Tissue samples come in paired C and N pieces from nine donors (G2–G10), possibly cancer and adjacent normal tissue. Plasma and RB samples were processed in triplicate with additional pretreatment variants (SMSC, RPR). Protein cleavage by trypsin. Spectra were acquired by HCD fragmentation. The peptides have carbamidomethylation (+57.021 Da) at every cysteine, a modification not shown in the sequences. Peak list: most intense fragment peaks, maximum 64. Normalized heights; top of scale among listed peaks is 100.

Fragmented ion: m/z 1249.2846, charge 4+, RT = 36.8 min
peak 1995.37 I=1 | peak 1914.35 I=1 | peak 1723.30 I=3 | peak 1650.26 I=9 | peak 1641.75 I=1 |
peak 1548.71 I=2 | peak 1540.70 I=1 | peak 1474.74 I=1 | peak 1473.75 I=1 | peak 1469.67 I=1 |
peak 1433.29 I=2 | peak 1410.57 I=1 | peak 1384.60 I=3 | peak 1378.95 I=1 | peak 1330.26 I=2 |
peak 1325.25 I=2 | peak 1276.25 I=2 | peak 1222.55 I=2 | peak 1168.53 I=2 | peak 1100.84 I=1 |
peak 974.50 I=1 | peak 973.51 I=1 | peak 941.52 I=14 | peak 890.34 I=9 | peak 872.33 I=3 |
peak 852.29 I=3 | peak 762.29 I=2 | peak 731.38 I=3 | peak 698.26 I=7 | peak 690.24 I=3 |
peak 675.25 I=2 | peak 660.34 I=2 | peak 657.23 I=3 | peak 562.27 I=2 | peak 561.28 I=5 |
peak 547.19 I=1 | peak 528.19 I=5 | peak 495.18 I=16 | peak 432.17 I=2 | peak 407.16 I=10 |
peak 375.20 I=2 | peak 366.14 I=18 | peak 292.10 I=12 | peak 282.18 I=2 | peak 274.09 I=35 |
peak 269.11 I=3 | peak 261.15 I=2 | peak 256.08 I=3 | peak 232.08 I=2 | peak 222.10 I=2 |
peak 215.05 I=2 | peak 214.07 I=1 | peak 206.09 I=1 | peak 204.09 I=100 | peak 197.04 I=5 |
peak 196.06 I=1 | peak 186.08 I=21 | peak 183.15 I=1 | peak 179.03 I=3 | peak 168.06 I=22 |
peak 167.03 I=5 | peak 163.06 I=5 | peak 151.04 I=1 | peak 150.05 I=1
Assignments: 261.15 y3 +GGK, 375.20 y4 +N, 561.28 y5 +W, 660.34 y6 +V, 731.38 y7 +A, 941.52 y9 +PI, 1473.75 y14, 269.11 b2 +MH, 432.17 b3 +Y, 547.19 b4 +D, 675.25 b5 +Q, 762.29 b6 +S, 890.34 b7 +Q, 1410.57 b11, 872.33 b7-18, 168.06 HexNAc-2H2O oxonium, 186.08 HexNAc-H2O oxonium, 204.09 HexNAc oxonium, 274.09 NeuAc-H2O oxonium, 292.10 NeuAc oxonium, 366.14 HexHexNAc oxonium, 528.19 Hex2HexNAc oxonium, 657.23 HexHexNAcNeuAc oxonium, 1330.26 Y5^3+, 1548.71 Y0^2+, 1650.26 Y1^2+, 282.18 internal-PIA, 1474.74 y14 M+1
Candidate: MHYDQSQPPYYN[Glycan:HexNAc4Hex4Fuc1NeuAc1]VTAM[Oxidation]NVPIAVWNGGK, 90%
Modifications: an N-glycan of composition HexNAc4Hex4Fuc1NeuAc1 on N12 and oxidation on M16 | Share of listed intensity explained: 73% | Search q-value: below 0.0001